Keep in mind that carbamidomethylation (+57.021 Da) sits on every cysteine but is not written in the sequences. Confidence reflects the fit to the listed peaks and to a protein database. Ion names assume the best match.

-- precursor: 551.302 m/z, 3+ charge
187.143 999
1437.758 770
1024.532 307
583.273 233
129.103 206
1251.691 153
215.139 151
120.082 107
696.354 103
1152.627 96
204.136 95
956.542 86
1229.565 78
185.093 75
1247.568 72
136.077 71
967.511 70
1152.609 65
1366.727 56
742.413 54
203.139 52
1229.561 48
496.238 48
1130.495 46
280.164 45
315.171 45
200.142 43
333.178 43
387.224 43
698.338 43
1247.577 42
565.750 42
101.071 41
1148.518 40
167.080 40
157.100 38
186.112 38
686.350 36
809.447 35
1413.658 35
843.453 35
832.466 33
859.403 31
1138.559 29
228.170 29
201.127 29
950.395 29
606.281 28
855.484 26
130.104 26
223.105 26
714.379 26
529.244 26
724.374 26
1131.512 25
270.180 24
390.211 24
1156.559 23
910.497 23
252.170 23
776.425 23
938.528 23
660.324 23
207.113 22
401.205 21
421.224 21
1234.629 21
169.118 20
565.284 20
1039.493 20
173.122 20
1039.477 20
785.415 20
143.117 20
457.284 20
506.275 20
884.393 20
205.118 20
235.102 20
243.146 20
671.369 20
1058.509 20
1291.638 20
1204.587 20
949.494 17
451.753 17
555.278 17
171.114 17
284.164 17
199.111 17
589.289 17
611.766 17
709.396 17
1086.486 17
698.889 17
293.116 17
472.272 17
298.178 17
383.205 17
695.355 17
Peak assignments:
y(1)-H2O: 129.103
y(1)-H2O M+1: 130.104
imm Y: 136.077
a(2): 187.143
y(2): 204.136
b(2): 215.139
int(VK): 228.170
int(KGG): 243.146
int(YE): 293.116
y(3)-H2O: 315.171
y(3): 333.178
b(4): 401.205
y(4): 496.238
y(5): 583.273
y(6): 696.354
b(8): 742.413
y(7): 809.447
b(9): 843.453
y(8): 910.497
b(10)-H2O: 938.528
y(9)-H2O: 949.494
b(10): 956.542
y(9): 967.511
y(10): 1024.532
y(11): 1152.627
y(12): 1251.691
y(13): 1366.727
y(14): 1437.758
Candidates, best first:
1) TLADVKGGTLISYEGK - 0.99
Monoisotopic mass: 1650.8829 Da; Intensity explained: 64%; Bonds covered: 13 of 15; Protein match: UTP--glucose-1-phosphate uridylyltransferase (E5676_scaffold451G001650, A0A5D3BPF1); Location: 258-273; Protein's organism: Cucumis melo; Order taken from the database: T1-L2, G15-K16

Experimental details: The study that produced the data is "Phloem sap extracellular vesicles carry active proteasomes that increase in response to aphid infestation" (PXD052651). Biological source: Cucumis melo var. momordica. Conditions of this sample: material: phloem sap extracellular vesicles. The peptides come from proteins digested with trypsin. Instrument used: TripleTOF 5600.